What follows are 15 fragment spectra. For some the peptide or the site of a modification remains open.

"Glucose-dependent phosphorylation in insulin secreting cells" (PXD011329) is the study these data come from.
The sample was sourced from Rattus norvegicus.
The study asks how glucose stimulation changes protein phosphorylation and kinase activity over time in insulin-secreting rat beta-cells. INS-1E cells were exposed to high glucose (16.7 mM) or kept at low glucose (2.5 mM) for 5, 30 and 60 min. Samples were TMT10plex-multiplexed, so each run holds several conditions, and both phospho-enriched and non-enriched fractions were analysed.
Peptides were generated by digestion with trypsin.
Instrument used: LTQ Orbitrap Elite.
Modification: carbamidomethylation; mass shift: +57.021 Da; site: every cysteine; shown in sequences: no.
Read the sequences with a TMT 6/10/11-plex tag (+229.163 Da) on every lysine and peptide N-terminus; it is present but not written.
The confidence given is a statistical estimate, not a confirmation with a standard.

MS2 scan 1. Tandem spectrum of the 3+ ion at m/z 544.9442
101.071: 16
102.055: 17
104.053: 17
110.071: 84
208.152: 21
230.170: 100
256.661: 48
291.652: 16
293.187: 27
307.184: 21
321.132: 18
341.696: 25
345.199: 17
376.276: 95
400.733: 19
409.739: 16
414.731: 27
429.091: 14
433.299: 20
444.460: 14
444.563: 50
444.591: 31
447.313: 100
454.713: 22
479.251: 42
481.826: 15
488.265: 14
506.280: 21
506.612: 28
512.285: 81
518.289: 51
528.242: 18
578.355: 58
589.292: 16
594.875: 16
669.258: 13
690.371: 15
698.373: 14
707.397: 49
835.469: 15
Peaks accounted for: 101.071 (imm. Q), 102.055 (imm. E), 104.053 (imm. M), 230.170 (tag ion), 256.661 (b3-98^2), 307.184 (b4-98^2), 345.199 (y4-18^2), 376.276 (y1), 414.731 (b6-98^2), 447.313 (y2), 454.713 (b6-18^2), 479.251 (b7-98^2), 512.285 (parent-98^3), 528.242 (b7^2), 578.355 (y3), 690.371 (y4-17), 707.397 (y4)
Candidate: RGS[+79.9663]TSQEMAK
Confidence: 95%
Not ruled out: none close
Intensity explained: 57%
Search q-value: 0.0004

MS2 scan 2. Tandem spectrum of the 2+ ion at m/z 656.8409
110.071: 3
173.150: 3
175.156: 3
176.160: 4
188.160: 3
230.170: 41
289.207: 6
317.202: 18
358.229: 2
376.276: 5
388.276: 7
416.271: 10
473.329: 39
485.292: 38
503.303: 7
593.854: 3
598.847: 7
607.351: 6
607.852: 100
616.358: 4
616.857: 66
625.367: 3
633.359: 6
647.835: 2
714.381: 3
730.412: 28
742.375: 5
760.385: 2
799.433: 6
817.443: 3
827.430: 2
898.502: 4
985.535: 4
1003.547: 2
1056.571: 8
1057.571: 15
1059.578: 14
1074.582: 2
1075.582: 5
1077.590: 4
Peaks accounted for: 230.170 (tag ion), 289.207 (a1), 317.202 (b1), 376.276 (y1), 388.276 (a2), 416.271 (b2), 473.329 (y2), 485.292 (b3-98), 607.852 (parent-98^2), 633.359 (y3), 647.835 (parent-18^2), 730.412 (y4), 742.375 (b5-98), 799.433 (y5-98), 898.502 (y6-98)
Candidate: SVS[+79.9663]PCPK
Confidence: 99%
Not ruled out: none close
Intensity explained: 64%
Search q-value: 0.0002
Source protein: Serine/arginine repetitive matrix 2 (Srrm2, A0A8I6A2Y2)

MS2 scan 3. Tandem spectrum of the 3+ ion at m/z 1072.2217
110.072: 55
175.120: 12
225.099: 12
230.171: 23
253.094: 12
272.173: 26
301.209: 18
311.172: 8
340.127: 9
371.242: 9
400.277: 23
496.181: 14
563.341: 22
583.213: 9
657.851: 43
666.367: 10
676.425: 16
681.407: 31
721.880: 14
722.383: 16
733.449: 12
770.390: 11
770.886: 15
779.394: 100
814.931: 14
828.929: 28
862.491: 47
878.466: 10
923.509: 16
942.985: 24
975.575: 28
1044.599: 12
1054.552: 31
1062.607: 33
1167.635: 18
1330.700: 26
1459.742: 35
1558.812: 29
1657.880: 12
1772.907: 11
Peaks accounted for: 110.072 (imm. H), 175.120 (y1), 225.099 (internal SH), 230.171 (tag ion), 253.094 (internal HD), 272.173 (y2), 301.209 (b1), 311.172 (internal PNV), 340.127 (internal SHD), 371.242 (y3), 400.277 (b2), 496.181 (internal HDQD), 563.341 (b3), 657.851 (b10^2), 676.425 (b4), 681.407 (y6), 721.880 (b11^2), 722.383 (b11^2 iso1), 733.449 (b5), 770.390 (b12-18^2), 770.886 (b12-17^2), 779.394 (b12^2), 828.929 (b13^2), 862.491 (b6), 878.466 (b14^2), 923.509 (y8), 942.985 (b15^2), 975.575 (b7), 1044.599 (b8-18), 1054.552 (y9), 1062.607 (b8), 1167.635 (y10), 1330.700 (y11), 1459.742 (y12), 1558.812 (y13), 1657.880 (y14), 1772.907 (y15)
Candidate: AVYLGELSHDQDVVEYIMNQPNVVPR
Confidence: 99%
Not ruled out: none close
Intensity explained: 96%
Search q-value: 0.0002

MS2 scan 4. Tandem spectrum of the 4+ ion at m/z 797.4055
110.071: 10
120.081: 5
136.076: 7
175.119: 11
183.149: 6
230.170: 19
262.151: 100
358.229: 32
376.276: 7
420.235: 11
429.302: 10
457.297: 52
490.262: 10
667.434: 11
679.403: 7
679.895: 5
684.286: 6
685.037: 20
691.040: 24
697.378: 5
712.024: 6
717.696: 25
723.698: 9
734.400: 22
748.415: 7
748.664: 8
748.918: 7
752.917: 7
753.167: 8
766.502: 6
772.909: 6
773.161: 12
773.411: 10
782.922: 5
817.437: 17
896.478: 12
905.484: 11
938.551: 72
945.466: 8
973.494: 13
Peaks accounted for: 175.119 (y1), 230.170 (tag ion), 262.151 (y2), 358.229 (b1), 429.302 (a2), 457.297 (b2), 490.262 (y4), 667.434 (b4), 734.400 (y13^2), 766.502 (b5), 772.909 (parent-98^4), 773.161 (parent-98^4 iso1), 773.411 (parent-98^4 iso2), 817.437 (y15-98^2), 938.551 (b7), 973.494 (y9)
Candidate: QVPIVGDPPRS[+79.9663]PS[+79.9663]PLQRPASLDLDSR
Confidence: 90%
Not ruled out: none close
Intensity explained: 64%
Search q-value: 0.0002
Source protein: Unconventional myosin-IXb (Myo9b, Q63358)

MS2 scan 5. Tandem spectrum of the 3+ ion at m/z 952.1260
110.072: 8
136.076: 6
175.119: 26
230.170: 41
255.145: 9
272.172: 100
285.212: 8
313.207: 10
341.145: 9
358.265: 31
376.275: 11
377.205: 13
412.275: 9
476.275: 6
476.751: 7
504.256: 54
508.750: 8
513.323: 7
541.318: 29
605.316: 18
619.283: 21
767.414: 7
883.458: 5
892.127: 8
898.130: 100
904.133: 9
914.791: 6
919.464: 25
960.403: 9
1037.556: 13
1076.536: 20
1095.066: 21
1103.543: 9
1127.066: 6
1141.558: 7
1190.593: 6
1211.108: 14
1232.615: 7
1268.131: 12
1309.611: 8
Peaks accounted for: 136.076 (imm. Y), 175.119 (y1), 230.170 (tag ion), 255.145 (y2-17), 272.172 (y2), 341.145 (internal PEN), 377.205 (b1), 412.275 (b2-64), 476.275 (b2), 504.256 (y4-98), 541.318 (b3-64), 605.316 (b3), 619.283 (y5-98), 767.414 (b5-64), 919.464 (parent-98^3), 960.403 (y8-98), 1076.536 (y19-98^2), 1127.066 (b18^2), 1190.593 (y21-98^2)
Candidate: M[+15.9949]VEPENAVTITPLRPEDDYS[+79.9663]PR
Confidence: 90%
Not ruled out: none close
Intensity explained: 57%
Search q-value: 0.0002

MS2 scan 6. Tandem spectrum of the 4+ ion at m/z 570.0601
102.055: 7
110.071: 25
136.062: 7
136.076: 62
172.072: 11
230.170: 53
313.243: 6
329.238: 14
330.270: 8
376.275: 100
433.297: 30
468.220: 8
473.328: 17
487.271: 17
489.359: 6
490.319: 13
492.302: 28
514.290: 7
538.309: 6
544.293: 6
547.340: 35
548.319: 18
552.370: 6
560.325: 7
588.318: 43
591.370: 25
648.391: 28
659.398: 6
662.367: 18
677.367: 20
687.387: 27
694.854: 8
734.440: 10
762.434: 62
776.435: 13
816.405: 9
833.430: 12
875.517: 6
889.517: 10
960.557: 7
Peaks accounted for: 102.055 (imm. E), 110.071 (imm. H), 136.076 (imm. Y), 230.170 (tag ion), 376.275 (y1), 433.297 (y2), 487.271 (b3), 548.319 (y3), 560.325 (a4), 588.318 (b4), 677.367 (y4), 687.387 (b5), 694.854 (b12^2), 776.435 (y5), 889.517 (y6), 960.557 (y7)
Candidate: EGATVYATGTHALVEDGK
Confidence: 99%
Not ruled out: none close
Intensity explained: 56%
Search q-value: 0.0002
Source protein: Pyrroline-5-carboxylate reductase 2 (Pycr2, Q6AY23)

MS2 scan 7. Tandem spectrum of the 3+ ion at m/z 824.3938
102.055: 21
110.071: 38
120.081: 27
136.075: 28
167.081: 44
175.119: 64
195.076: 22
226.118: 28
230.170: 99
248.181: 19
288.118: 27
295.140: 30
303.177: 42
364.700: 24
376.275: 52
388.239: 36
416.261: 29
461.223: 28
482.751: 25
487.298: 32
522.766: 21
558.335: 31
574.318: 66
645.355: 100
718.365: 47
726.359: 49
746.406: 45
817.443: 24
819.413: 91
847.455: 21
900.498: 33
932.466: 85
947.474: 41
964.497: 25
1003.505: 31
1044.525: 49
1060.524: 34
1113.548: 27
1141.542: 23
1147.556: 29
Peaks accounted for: 175.119 (y1), 226.118 (internal PQ), 230.170 (tag ion), 288.118 (internal TAD), 303.177 (y2), 388.239 (b2), 416.261 (y3), 487.298 (y4), 522.766 (y9^2), 558.335 (y5), 574.318 (b3), 645.355 (b4), 718.365 (y6), 746.406 (b5), 817.443 (b6), 819.413 (y7), 932.466 (b7), 947.474 (y8), 1003.505 (b8), 1044.525 (y9), 1060.524 (b9), 1113.548 (y10-98), 1147.556 (b10)
Candidate: SAWATADAGSIS[+79.9663]PQTCAAIQR
Confidence: 99%
Not ruled out: none close
Intensity explained: 68%
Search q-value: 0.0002
Source protein: ERCC excision repair 5, endonuclease (Ercc5, D3ZTV2)

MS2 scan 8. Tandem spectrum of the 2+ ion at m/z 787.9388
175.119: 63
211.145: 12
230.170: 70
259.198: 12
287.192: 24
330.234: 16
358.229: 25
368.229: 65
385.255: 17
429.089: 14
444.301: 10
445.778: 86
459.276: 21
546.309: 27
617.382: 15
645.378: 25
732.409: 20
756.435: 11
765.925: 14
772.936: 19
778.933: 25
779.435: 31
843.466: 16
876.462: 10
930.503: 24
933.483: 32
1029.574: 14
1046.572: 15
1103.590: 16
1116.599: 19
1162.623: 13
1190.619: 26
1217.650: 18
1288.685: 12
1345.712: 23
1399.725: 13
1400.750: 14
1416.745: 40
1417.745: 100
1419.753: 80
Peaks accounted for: 175.119 (y1), 211.145 (internal PL), 230.170 (tag ion), 259.198 (a1), 287.192 (b1), 330.234 (a2), 358.229 (b2), 368.229 (y3-17), 385.255 (y3), 459.276 (b3), 546.309 (b4), 617.382 (a5), 645.378 (b5), 732.409 (b6), 756.435 (y8), 778.933 (parent-18^2), 779.435 (parent-18^2 iso1), 843.466 (y9), 876.462 (b8), 930.503 (y10), 933.483 (b9), 1029.574 (y11), 1046.572 (b10), 1103.590 (b11), 1116.599 (y12), 1162.623 (a12), 1190.619 (b12), 1217.650 (y13), 1288.685 (y14), 1400.750 (b14)
Candidate: GATSVSSGGLGSPLR
Confidence: 99%
Not ruled out: none close
Intensity explained: 64%
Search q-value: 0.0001
Source protein: MAP7 domain-containing protein 2 (Map7d2, D4A4L4)

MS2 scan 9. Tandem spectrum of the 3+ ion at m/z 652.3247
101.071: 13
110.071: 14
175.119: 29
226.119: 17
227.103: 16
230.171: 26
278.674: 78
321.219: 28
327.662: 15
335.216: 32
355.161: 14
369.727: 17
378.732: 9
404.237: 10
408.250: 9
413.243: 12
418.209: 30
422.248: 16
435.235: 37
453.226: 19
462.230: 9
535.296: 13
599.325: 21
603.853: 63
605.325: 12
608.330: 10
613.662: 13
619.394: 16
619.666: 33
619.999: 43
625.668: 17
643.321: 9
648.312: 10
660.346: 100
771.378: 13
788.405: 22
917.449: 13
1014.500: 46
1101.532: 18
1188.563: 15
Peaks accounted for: 101.071 (imm. Q), 175.119 (y1), 226.119 (internal QP), 227.103 (internal PE), 230.171 (tag ion), 278.674 (b3-98^2), 327.662 (b3^2), 335.216 (b4-98^2), 355.161 (internal PEQ), 378.732 (b5-98^2), 418.209 (y3-17), 422.248 (b6-98^2), 435.235 (y3), 462.230 (b6-18^2), 535.296 (b8-98^2), 599.325 (b9-98^2), 619.666 (parent-98^3), 619.999 (parent-98^3 iso1), 643.321 (y5-17), 648.312 (b9^2), 660.346 (y5), 771.378 (y6-17), 788.405 (y6), 917.449 (y7), 1014.500 (y8), 1101.532 (y9), 1188.563 (y10)
Candidate: RTS[+79.9663]ISSPEQPQPYR
Confidence: 85%
Not ruled out: RT[+79.9663]SISSPEQPQPYR (confidence 10%)
The site of the modification is ambiguous.
Intensity explained: 74%
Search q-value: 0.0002
Source protein: DENN domain containing 1A (Dennd1a, A0A8I6GKQ9)

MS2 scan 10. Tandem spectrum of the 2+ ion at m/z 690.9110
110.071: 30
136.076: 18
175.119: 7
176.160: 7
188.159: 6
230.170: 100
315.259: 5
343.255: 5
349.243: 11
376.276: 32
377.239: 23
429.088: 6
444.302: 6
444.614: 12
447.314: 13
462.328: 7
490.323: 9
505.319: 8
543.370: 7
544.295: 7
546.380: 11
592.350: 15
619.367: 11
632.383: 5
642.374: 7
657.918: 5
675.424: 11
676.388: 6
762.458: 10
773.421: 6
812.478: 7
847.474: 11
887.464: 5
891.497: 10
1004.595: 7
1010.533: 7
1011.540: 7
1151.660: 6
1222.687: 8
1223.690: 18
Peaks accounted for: 230.170 (tag ion), 349.243 (a1), 376.276 (y1), 377.239 (b1), 462.328 (a2), 490.323 (b2), 505.319 (y2), 592.350 (y3), 619.367 (b3), 676.388 (b4), 762.458 (y5), 891.497 (y6)
Candidate: FIEGISEK
Confidence: 99%
Not ruled out: none close
Intensity explained: 49%
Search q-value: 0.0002

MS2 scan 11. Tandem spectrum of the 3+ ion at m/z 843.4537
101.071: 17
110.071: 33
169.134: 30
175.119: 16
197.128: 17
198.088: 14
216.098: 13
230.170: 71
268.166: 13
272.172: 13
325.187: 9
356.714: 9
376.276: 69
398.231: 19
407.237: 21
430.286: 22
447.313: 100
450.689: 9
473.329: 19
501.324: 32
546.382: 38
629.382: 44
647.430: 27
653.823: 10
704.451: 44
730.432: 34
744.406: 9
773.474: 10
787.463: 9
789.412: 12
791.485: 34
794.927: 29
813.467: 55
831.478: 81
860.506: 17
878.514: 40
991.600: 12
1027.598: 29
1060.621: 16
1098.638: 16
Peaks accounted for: 101.071 (imm. Q), 169.134 (internal PV-28), 197.128 (internal PV), 198.088 (internal SQ-18), 216.098 (internal SQ), 230.170 (tag ion), 268.166 (internal PVA), 325.187 (internal PVAG), 376.276 (y1), 430.286 (b2), 447.313 (y2), 473.329 (a3), 501.324 (b3), 546.382 (y3), 629.382 (b4), 647.430 (y4), 704.451 (y5), 730.432 (b5), 773.474 (y6-18), 791.485 (y6), 813.467 (b6-18), 831.478 (b6), 860.506 (y7-18), 878.514 (y7), 991.600 (y8), 1027.598 (b8), 1060.621 (y9-98), 1098.638 (b9)
Candidate: SIAQTTPVAGSQS[+79.9663]LSSGTVAK
Confidence: 80%
Not ruled out: SIAQTTPVAGS[+79.9663]QSLSSGTVAK (confidence 20%)
The site of the modification is ambiguous.

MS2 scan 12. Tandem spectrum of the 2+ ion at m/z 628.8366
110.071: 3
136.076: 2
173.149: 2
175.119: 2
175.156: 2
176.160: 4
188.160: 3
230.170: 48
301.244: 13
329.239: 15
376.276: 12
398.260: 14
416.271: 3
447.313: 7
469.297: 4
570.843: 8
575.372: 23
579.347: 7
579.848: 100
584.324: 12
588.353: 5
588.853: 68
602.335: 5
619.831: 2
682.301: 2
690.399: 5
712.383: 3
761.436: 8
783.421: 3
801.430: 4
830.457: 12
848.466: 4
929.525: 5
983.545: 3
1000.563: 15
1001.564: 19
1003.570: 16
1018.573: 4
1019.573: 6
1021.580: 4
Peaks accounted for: 230.170 (tag ion), 301.244 (a1), 329.239 (b1), 376.276 (y1), 398.260 (b2-98), 447.313 (y2), 469.297 (b3-98), 575.372 (y4), 579.848 (parent-98^2), 584.324 (b4-98), 619.831 (parent-18^2), 682.301 (b4), 690.399 (y5), 712.383 (b6-98), 761.436 (y6), 783.421 (b7-98), 830.457 (y7-98)
Candidate: VS[+79.9663]ADGAAK
Confidence: 99%
Not ruled out: none close
Intensity explained: 60%
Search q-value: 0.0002
Source protein: High mobility group nucleosomal binding domain 1, isoform CRA_c (Hmgn1, A6KPS4)

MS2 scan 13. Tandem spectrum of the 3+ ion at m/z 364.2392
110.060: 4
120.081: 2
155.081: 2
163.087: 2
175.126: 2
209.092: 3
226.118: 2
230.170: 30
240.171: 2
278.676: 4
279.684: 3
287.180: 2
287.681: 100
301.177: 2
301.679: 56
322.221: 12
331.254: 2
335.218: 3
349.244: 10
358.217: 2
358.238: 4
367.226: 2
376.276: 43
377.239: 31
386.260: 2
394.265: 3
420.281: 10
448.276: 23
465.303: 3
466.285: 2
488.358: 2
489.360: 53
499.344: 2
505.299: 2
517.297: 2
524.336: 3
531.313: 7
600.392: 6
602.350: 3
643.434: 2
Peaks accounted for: 120.081 (imm. F), 230.170 (tag ion), 358.238 (parent-18^3), 499.344 (b3)
Candidate: VLGVFLLT
Confidence: 55%
Not ruled out: anything else (confidence 45%)

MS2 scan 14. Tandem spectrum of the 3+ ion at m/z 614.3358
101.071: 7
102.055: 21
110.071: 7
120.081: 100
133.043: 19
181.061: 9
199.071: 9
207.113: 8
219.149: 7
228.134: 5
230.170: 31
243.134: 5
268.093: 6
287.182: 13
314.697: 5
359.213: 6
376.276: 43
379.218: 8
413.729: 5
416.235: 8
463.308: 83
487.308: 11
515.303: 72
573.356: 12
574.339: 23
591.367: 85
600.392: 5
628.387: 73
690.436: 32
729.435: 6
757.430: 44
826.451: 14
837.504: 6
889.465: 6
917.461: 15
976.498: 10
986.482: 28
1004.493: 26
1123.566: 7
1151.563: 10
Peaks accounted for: 101.071 (imm. Q), 102.055 (imm. E), 120.081 (imm. F), 133.043 (imm. C(cam)), 228.134 (internal VQ), 230.170 (tag ion), 243.134 (internal IE), 287.182 (y3-18^2), 359.213 (b1), 376.276 (y1), 416.235 (b2), 463.308 (y2), 487.308 (a3), 515.303 (b3), 573.356 (y3-18), 574.339 (y3-17), 591.367 (y3), 600.392 (a4), 628.387 (b4), 690.436 (y4), 729.435 (a5), 757.430 (b5), 837.504 (y5), 889.465 (a6), 917.461 (b6), 976.498 (a7), 986.482 (b7-18), 1004.493 (b7), 1123.566 (a8), 1151.563 (b8)
Candidate: EGVIECSFVQSK
Confidence: 99%
Not ruled out: none close
Intensity explained: 91%
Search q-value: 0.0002

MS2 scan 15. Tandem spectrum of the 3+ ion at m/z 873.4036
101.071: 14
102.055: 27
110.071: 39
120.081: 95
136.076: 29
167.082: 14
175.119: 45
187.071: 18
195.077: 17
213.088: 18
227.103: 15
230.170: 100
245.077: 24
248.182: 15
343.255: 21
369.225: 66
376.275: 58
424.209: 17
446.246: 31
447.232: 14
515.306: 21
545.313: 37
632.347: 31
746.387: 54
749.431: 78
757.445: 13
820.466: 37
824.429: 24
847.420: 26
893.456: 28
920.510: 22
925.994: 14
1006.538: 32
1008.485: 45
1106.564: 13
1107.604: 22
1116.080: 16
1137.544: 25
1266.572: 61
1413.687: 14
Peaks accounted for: 102.055 (imm. E), 120.081 (imm. F), 175.119 (y1), 187.071 (internal GE), 230.170 (tag ion), 245.077 (internal DE), 369.225 (y3), 424.209 (y7^2), 446.246 (b2), 545.313 (b3), 632.347 (b4), 746.387 (b5), 749.431 (y7-98), 820.466 (y8-98), 847.420 (y7), 893.456 (b6), 1006.538 (y10-98), 1008.485 (b7), 1137.544 (b8), 1266.572 (b9)
Candidate: TDVSNFDEEFTGEAPTLS[+79.9663]PPR
Confidence: 95%
Not ruled out: none close
Intensity explained: 68%
Source protein: Serine/threonine-protein kinase N1 (Pkn1, Q63433)